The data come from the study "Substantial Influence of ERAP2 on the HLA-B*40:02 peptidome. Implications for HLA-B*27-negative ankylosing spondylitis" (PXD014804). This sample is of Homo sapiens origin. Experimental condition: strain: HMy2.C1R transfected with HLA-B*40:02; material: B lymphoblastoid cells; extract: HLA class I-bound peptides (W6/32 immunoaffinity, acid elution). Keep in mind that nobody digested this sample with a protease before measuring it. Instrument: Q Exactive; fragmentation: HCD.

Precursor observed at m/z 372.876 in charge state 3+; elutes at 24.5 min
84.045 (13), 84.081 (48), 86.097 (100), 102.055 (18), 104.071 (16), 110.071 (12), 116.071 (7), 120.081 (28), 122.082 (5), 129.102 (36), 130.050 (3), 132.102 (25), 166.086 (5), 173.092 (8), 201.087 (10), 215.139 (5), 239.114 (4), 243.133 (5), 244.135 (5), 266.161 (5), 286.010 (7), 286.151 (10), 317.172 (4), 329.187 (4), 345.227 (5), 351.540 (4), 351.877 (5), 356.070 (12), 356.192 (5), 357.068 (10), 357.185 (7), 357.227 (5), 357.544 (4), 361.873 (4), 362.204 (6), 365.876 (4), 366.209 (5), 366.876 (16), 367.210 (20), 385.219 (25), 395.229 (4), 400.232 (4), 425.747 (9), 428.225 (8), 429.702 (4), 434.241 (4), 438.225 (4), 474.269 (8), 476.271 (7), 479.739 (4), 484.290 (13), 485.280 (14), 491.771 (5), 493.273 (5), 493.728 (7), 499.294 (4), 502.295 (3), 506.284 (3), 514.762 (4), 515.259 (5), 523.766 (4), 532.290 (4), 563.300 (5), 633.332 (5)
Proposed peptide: REVVTHKTF
Probability correct: 99%
Also possible: n/a
Mods: none | Formula: C50H81N15O14 | Theoretical neutral mass: 1115.6087 Da | Cleavages seen: 7 of 8 | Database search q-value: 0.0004 | Species: Homo sapiens | Neutral mass: 1115.606 Da | Stretches of unproven order: R1-E2
Matched peaks:
imm(E-H2O): 84.045
imm(K-NH3): 84.081
imm(E): 102.055
imm(H): 110.071
imm(F): 120.081
y1: 166.086
b2: 286.151
y5++: 317.172
a3: 357.227
p-H2O+++: 366.876
b3-H2O: 367.210
b3: 385.219
y3: 395.229
b7++: 425.747
b8++: 476.271
b4: 484.290
y4-NH3: 515.259
y4: 532.290
y5: 633.332